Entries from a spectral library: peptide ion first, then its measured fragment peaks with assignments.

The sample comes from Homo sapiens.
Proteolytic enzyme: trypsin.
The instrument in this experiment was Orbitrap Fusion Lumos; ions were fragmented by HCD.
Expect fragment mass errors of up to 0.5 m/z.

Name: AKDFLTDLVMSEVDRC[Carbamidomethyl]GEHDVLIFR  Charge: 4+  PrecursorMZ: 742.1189
<pre>
175.1; 24 "y1"
183.0; 21 "b2-NH3"
200.2; 31 "b2"
201.1; 10
217.1; 18
226.1; 16
235.1; 30
263.1; 40
272.2; 14
297.1; 9 "b3-H2O"
312.2; 9
315.1; 20 "b3"
330.2; 39
439.2; 9
477.3; 11
548.4; 29 "y4"
575.3; 12 "b5"
647.4; 44 "y5"
648.2; 13
655.3; 9 "y16+++"
655.7; 11
688.1; 14 "y17+++"
701.4; 18 "y11++"
702.0; 23
702.6; 26
719.8; 9
733.2; 17
759.3; 11 "y12++"
762.4; 20 "y6"
763.4; 14
764.5; 10
791.4; 17 "b7"
792.9; 17
872.8; 15
873.1; 15 "y14++"
873.5; 14
873.9; 10
904.5; 10 "b8"
916.3; 40 "y15++"
917.0; 41
917.4; 20
917.9; 18
929.6; 11
973.5; 25
981.9; 98
982.4; 100 "y16++"
982.9; 46
983.4; 32
1031.4; 15
1031.9; 55 "y17++"
1032.4; 43
1033.1; 20
1088.0; 12 "y18++"
1088.6; 22
1089.0; 9
1145.5; 32 "y19++"
1146.0; 28
1146.6; 10
1150.6; 10
1196.0; 36
1196.5; 41 "y20++"
1197.1; 24
1197.5; 26
1259.3; 10
</pre>
Confidence in the match: confident

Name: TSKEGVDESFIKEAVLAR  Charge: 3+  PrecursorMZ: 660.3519
<pre>
159.1; 22 "b3++"
173.2; 11
175.0; 30 "y1"
185.1; 15
187.0; 12
216.1; 43
232.9; 12
240.1; 23
246.1; 16 "y2"
255.2; 12
281.3; 18
311.0; 11
323.2; 21
357.1; 11
359.2; 32 "y3"
371.1; 19
385.0; 15
393.7; 17
394.1; 14
399.2; 21
426.2; 11
443.2; 17
450.2; 14 "y8++"
460.1; 18
461.1; 20
474.2; 14
483.2; 16
491.2; 22
517.6; 11
529.3; 44 "y5"
530.3; 13 "y5 13C"
556.9; 18
561.3; 13
567.7; 27 "y10++"
598.2; 13
635.2; 16
684.1; 12
689.3; 12 "y12++ or a7"
697.8; 12
712.0; 12
745.4; 15
765.5; 14
767.4; 47 "y14++"
775.4; 15
786.5; 100 "y7"
787.4; 28 "y7 13C"
796.4; 16
797.5; 14
803.8; 13
809.4; 12
831.4; 12
831.8; 17 "y15++"
832.8; 12
844.4; 17
860.9; 14
861.4; 12
899.5; 57 "y8"
900.5; 14 "y8 13C"
915.5; 15
1005.5; 11
1046.7; 16 "y9"
1133.7; 22 "y10"
1134.7; 17 "y10 13C"
1262.6; 13 "y11"
</pre>
Confidence in the match: confident

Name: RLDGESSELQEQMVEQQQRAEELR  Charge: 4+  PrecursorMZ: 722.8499
<pre>
175.1; 36 "y1"
191.1; 47
199.0; 15
219.0; 18
221.1; 15
226.0; 15
227.0; 16
230.0; 16
240.0; 22
241.1; 16
242.1; 18 "a2"
258.0; 18
275.1; 17
286.2; 16 "b5++"
288.2; 37 "y2"
379.1; 18
380.2; 15
385.2; 16 "b3"
389.2; 18
417.2; 17 "y3"
425.1; 16 "b4-NH3"
431.3; 50
479.2; 15
571.1; 16 "b5"
603.3; 32
604.3; 15
623.3; 19
643.8; 22 "y10++"
644.3; 21
693.3; 22
693.8; 23
731.4; 41
758.9; 28
759.3; 43 "y12++"
759.8; 23
814.5; 16
815.3; 28
823.3; 46 "y13++"
823.9; 22
844.5; 45
845.4; 23
846.5; 36
853.3; 19
857.2; 15
874.4; 100 "b8"
875.3; 43 "b8 13C"
880.4; 15
887.4; 21
887.9; 59 "y14++"
888.5; 32
888.9; 27
943.3; 17
951.4; 24
951.9; 25 "y15++"
952.4; 30
954.5; 47
955.5; 37
965.2; 24
970.5; 19 "b9-NH3"
972.5; 29
987.5; 29 "b9"
1067.5; 15
1124.5; 39
1312.6; 18
</pre>
Confidence in the match: confident